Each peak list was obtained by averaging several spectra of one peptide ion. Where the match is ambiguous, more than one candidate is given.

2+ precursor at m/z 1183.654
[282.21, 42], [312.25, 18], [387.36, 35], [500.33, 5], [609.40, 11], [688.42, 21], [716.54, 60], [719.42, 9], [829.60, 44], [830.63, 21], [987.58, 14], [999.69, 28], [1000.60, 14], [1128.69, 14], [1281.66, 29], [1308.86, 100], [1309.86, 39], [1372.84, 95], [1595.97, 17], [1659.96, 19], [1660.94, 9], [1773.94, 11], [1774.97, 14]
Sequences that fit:
1. VLVPIANGTEPM[+15.9949]EAVITIDVLR (prob. 0.90)
Modifications: oxidation on M12 | Intensity explained: 54%
Peak identities: y12+ = 1372.84 | y6+ = 716.54 | y7+ = 829.60 | y3+ = 387.36 | y9+ = 999.69 | y15+ = 1659.96 | b3+ = 312.25 | y10+ = 1128.69 | y9+ isotope = 1000.60 | y16+ isotope = 1774.97 | y16+ = 1773.94 | y15+ isotope = 1660.94

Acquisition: The biological source of the sample is Zea mays. Method used for fragmentation: HCD. MS2 resolution: low (0.5 m/z tolerance).